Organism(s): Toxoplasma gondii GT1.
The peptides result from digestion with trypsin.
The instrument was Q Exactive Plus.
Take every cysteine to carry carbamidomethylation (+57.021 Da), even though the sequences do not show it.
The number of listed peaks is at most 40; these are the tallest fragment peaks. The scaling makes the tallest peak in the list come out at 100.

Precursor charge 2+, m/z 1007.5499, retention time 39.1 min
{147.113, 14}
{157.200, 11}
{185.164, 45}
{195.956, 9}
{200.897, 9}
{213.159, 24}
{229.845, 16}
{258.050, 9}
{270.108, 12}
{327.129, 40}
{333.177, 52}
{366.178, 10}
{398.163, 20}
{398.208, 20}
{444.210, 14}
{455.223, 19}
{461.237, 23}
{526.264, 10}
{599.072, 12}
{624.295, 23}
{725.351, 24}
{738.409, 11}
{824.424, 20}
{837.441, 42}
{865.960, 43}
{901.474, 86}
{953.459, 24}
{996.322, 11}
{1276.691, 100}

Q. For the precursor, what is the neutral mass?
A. Neutral mass: 2013.085 Da; formula: (m/z − 1.00728) × 2.

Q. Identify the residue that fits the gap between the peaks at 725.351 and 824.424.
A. The separation is 99.073, consistent with valine (V) at residue mass 99.068.

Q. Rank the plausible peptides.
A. VIAGPGDKPLIEVTYQGEK
Match confidence: very strong

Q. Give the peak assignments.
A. 1276.691 y11; 901.474 y17^2; 333.177 y3; 185.164 a2; 865.960 y16^2; 837.441 y15^2; 327.129 int. GPGD; 953.459 y8; 725.351 y6; 213.159 b2; 461.237 y4; 624.295 y5; 824.424 y7; 444.210 y4-NH3; 147.113 y1; 270.108 int. PGD; 738.409 b8

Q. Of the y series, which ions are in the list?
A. y1, y3, y4, y5, y6, y7, y8, y11, y15, y16 and y17.

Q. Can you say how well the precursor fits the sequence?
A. The deviation from the calculated m/z of 1007.5464 is +3.5 ppm.